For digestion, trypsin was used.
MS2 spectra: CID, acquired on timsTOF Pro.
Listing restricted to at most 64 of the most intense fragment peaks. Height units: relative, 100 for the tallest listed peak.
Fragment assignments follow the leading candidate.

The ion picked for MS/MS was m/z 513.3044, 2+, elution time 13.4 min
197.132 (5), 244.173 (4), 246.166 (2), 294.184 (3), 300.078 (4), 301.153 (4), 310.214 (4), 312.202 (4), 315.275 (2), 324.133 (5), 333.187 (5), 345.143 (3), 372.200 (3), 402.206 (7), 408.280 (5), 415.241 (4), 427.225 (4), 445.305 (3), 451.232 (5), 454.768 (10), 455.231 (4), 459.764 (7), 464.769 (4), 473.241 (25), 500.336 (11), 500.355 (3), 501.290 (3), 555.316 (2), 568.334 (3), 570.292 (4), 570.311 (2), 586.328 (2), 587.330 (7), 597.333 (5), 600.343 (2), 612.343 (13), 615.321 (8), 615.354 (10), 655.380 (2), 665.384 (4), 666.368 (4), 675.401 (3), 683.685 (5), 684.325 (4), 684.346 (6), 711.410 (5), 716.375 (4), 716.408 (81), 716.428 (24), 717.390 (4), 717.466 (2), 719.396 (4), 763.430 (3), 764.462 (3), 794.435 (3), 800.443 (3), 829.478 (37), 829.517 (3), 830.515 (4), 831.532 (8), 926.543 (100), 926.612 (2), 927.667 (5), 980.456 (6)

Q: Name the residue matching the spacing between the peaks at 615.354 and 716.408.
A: The spacing comes out at 101.054. That corresponds to threonine (T), residue mass 101.048.

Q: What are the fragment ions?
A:
- 615.354: y6+
- 716.408: y7+
- 829.478: y8+
- 415.241: y8++
- 926.543: y9+
- 197.132: b2+
- 310.214: b3+
- 711.410: b7+
- 597.333: y6-H2O+
- 454.768: y9-H2O++
- 301.153: int(DGK)
- 427.225: int(PITD)
- 612.343: int(PITDGK)

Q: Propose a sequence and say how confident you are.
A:
  VPITDGKAPK (good)

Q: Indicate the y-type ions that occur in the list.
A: y6, y7, y8 and y9.

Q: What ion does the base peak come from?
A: You are looking at y9+ at m/z 926.543, which corresponds to the last 9 residues (PITDGKAPK), charge 1+.

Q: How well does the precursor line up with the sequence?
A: Calculated m/z: 513.3031; error: +2.5 ppm.